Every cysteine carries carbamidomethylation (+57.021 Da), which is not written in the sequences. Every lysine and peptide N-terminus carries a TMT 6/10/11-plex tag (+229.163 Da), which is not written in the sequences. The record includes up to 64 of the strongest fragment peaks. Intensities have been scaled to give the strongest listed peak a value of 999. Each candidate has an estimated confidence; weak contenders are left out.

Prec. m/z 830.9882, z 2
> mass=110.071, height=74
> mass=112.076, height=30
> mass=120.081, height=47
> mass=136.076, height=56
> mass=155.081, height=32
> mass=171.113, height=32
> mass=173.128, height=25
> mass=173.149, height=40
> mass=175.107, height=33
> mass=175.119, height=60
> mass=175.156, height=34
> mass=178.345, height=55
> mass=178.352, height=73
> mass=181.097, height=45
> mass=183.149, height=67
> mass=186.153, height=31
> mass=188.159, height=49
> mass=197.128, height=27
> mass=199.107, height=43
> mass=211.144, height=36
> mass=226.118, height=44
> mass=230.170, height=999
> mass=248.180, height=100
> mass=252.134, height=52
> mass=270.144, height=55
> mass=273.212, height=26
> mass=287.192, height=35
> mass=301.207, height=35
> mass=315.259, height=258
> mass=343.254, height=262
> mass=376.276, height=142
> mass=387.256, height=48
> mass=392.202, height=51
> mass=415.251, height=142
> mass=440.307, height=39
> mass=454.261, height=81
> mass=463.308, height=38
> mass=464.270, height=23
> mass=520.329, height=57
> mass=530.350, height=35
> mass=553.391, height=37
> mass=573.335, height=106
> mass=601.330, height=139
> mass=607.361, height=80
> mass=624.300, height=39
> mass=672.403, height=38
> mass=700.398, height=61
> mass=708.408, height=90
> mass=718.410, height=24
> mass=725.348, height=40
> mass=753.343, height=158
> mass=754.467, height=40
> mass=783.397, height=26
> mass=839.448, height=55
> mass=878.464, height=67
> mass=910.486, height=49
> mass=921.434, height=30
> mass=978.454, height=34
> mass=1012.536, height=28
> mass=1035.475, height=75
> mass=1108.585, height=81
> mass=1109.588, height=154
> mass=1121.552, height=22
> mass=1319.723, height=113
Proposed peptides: {"IPLPTAMTSGSK": 0.99}
Chemical formula: C68[13C]8H131N15[15N]2O21S; Calculated monoisotopic mass: 1659.9635 Da; Mass error: -1.0 ppm; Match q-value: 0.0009; Residues the ladder does not order: P4-T5
Identified fragments:
230.17  intact tag
252.13  PTA-H2O internal
270.14  PTA internal
315.26  a1
343.25  b1
376.28  y1
440.31  b2
463.31  y2
520.33  y3
553.39  b3
607.36  y4
708.41  y5
839.45  y6
910.49  y7
1108.59  y9

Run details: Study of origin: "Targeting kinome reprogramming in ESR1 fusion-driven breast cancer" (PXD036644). Species in the dataset: Homo sapiens and Mus musculus. Sample details: material: patient-derived xenograft tumor; clinical group: ER-positive breast cancer; fraction: 04. The digest was prepared with trypsin. For these measurements the instrument was LTQ Orbitrap and fragmentation was done by HCD.